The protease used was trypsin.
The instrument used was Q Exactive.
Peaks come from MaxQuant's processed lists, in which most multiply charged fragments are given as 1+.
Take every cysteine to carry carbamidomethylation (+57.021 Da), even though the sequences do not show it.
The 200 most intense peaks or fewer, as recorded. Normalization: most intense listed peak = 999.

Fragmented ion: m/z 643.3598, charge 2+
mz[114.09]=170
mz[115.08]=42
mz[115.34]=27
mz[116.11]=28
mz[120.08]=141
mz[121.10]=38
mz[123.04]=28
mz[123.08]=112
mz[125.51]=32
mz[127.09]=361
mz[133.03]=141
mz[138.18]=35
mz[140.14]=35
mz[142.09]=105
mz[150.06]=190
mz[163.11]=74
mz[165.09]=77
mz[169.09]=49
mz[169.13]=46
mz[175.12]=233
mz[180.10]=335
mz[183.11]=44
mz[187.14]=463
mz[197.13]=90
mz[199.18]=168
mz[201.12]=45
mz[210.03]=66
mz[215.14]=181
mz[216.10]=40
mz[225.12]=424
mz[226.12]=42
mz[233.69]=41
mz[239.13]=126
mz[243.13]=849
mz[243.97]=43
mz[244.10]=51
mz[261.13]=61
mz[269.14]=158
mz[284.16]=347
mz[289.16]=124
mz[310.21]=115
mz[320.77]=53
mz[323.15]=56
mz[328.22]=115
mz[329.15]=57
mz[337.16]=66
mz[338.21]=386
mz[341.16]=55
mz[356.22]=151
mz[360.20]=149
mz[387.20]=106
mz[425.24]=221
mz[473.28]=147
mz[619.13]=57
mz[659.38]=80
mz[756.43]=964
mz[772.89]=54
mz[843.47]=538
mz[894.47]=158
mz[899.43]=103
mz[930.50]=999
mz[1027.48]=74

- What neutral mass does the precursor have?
  Take the m/z, subtract 1.00728, multiply what remains by 2, and you get 1284.705 Da.

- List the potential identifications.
  [Acetyl]-VTLSSPSVIAGGR (99%)

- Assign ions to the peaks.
  a1 at 114.09; b1 at 142.09; y1 at 175.12; int LS-H2O at 183.11; int LS at 201.12; a2 at 215.14; b2-H2O at 225.12; b2 at 243.13; int PSV at 284.16; y3 at 289.16; a3 at 328.22; b3-H2O at 338.21; b3 at 356.22; y4 at 360.20; b4-H2O at 425.24; y5 at 473.28; y7 at 659.38; y8 at 756.43; y9 at 843.47; y10 at 930.50

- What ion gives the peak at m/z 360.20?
  The peak at m/z 360.20 is the ion y4, which here means the last 4 residues (AGGR), charge 1+.

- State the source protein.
  Photosystem II CP43 reaction center protein (psbC, P11004), residues 2 to 14 (not unique: other genes encoding it, 1).

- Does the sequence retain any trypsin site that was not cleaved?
  Missed sites: 0.